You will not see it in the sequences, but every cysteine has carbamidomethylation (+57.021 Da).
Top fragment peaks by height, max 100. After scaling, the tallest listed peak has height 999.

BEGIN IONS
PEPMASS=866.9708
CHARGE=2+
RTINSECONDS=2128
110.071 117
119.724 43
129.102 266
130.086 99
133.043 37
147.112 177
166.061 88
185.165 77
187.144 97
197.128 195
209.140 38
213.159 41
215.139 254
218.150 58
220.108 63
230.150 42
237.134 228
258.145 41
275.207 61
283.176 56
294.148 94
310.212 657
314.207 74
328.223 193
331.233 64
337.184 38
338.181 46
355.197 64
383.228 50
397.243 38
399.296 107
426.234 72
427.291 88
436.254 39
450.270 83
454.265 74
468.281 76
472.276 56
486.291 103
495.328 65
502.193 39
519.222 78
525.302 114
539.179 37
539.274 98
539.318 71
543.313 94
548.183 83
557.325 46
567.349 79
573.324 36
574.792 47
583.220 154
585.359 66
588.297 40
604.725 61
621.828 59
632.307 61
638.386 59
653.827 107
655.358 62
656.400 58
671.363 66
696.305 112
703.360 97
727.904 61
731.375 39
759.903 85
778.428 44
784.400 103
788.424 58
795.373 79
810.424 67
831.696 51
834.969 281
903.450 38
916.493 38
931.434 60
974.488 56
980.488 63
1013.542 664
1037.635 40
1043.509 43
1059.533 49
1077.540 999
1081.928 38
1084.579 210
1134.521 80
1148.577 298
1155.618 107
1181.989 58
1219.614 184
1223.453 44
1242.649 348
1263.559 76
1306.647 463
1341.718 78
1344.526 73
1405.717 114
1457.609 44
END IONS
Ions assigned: 129.102 is y1-H2O; 130.086 is y1-NH3; 133.043 is imm(C(cam)); 147.112 is y1; 185.165 is int LV-CO; 187.144 is a2; 197.128 is b2-H2O; 213.159 is int LV; 215.139 is b2; 230.150 is y2-CH4SO; 258.145 is int VSA; 283.176 is int PGK; 294.148 is y2; 310.212 is b3-H2O; 314.207 is int TLV; 328.223 is b3; 399.296 is a4; 427.291 is b4; 495.328 is int PGKVI; 519.222 is y4-CH4SO; 539.274 is y9^2+; 567.349 is b6-H2O; 574.792 is y10^2+; 583.220 is y4; 585.359 is b6; 621.828 is y12-CH4SO^2+; 632.307 is y5-CH4SO; 638.386 is b7-H2O; 653.827 is y12^2+; 655.358 is int PGKVIC; 656.400 is b7; 671.363 is y13-CH4SO^2+; 696.305 is y5; 703.360 is y13^2+; 727.904 is y14-CH4SO^2+; 731.375 is y6-CH4SO; 759.903 is y14^2+; 778.428 is y15-CH4SO^2+; 795.373 is y6; 810.424 is y15^2+; 834.969 is prec-CH4SO^2+; 916.493 is y8-CH4SO; 980.488 is y8; 1013.542 is y9-CH4SO; 1037.635 is b11; 1059.533 is y9-H2O; 1077.540 is y9; 1084.579 is y10-CH4SO; 1148.577 is y10; 1155.618 is y11-CH4SO; 1219.614 is y11; 1242.649 is y12-CH4SO; 1306.647 is y12; 1341.718 is y13-CH4SO; 1405.717 is y13
Best hit: ITLVSAAPGKVICEM[Oxidation]K [99%]
Theoretical neutral mass: 1731.9263 Da; Precursor mass error: +0.4 ppm; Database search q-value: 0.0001; Protein: Acyl-coenzyme A thioesterase 13 (ACOT13, Q9NPJ3); Protein's organism: Homo sapiens; Precursor neutral mass: 1731.927 Da; Stretches of unproven order: G9-K10, C13-E14

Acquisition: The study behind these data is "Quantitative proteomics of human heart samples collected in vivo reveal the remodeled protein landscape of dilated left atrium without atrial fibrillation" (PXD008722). Taxonomy: Homo sapiens. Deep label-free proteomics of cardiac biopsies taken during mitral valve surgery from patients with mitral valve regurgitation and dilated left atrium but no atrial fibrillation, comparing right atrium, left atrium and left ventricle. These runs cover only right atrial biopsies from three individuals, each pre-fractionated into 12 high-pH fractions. Sample conditions: material: right atrium biopsy; clinical group: mitral valve regurgitation; fraction: 3. The protease here was trypsin. Instrument: Q Exactive; fragmentation: HCD.